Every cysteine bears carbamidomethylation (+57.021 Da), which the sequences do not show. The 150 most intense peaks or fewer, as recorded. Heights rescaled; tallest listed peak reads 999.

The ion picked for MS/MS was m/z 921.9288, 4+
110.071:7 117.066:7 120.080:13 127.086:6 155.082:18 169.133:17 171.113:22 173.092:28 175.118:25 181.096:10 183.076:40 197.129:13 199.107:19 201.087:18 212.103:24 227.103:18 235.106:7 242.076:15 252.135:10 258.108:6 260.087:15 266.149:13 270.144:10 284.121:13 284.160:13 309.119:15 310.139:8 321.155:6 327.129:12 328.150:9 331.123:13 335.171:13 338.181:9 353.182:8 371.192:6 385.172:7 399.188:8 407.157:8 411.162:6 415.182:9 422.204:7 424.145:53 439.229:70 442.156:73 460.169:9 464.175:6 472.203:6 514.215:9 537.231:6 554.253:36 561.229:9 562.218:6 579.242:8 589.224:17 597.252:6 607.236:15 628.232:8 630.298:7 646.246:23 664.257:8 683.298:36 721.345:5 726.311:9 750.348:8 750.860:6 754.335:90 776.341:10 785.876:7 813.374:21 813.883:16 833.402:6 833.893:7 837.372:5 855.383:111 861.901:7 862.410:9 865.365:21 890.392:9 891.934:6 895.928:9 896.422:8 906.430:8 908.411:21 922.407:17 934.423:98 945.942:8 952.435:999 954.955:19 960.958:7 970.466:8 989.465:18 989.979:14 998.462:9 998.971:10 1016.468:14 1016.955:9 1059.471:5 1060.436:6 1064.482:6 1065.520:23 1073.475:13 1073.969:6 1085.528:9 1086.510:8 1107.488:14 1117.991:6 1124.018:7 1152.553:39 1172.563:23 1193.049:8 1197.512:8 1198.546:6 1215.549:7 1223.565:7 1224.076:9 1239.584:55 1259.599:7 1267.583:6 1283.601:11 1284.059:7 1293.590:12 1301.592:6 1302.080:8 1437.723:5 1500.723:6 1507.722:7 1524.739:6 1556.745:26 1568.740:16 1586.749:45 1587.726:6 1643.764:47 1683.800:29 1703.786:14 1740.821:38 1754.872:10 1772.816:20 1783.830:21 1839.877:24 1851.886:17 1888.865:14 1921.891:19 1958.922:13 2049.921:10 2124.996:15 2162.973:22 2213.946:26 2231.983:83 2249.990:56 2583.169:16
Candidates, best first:
#1 EAGSDFGPETSPVLHLDHSADSPVSSLPTAEDTYR (0.90)
PTMs: none
Elemental formula: C158H238N42O60
Calculated monoisotopic mass: 3683.6863 Da
Share of listed intensity explained: 68%
Neutral mass: 3683.686 Da
Stretches of unproven order: E1-A2, S4-D5, P8-D21, P23-V24
Identified fragments: 175.118 = y1; 338.181 = y2; 439.229 = y3; 554.253 = y4; 683.298 = y5; 754.335 = y6; 855.383 = y7; 952.435 = y8; 1065.520 = y9; 1152.553 = y10; 1239.584 = y11; 201.087 = b2; 258.108 = b3; 460.169 = b5; 607.236 = b6; 664.257 = b7; 2162.973 = b21; 2249.990 = b22; 1223.565 = b24^2; 321.155 = y2-NH3; 422.204 = y3-NH3; 537.231 = y4-NH3; 837.372 = y7-H2O; 934.423 = y8-H2O; 183.076 = b2-H2O; 327.129 = b4-H2O; 442.156 = b5-H2O; 589.224 = b6-H2O; 646.246 = b7-H2O; 2231.983 = b22-H2O; 1301.592 = b26-H2O^2; 173.092 = a2; 579.242 = a6; 127.086 = internal-GP-CO; 155.082 = internal-GP; 169.133 = internal-PV-CO; 171.113 = internal-PT-CO; 181.096 = internal-PT-H2O; 197.129 = internal-PV; 199.107 = internal-PT; 227.103 = internal-PE; 242.076 = internal-GSD-H2O; 252.135 = internal-PTA-H2O; 260.087 = internal-GSD; 266.149 = internal-SPV-H2O; 270.144 = internal-PTA; 284.121 = internal-GPE; 284.160 = internal-SPV; 310.139 = internal-PET-H2O; 328.150 = internal-PET; 331.123 = internal-AGSD; 371.192 = internal-SPVS; 385.172 = internal-GPET; 399.188 = internal-DSPV; 407.157 = internal-GSDF; 411.162 = internal-DHSA; 415.182 = internal-PETS; 514.215 = internal-PTAED; 110.071 = imm. H; 120.080 = imm. F; 1224.076 = b24^2 M+1

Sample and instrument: Proteolysis: trypsin. Measurements were performed with Orbitrap Fusion Lumos as the instrument.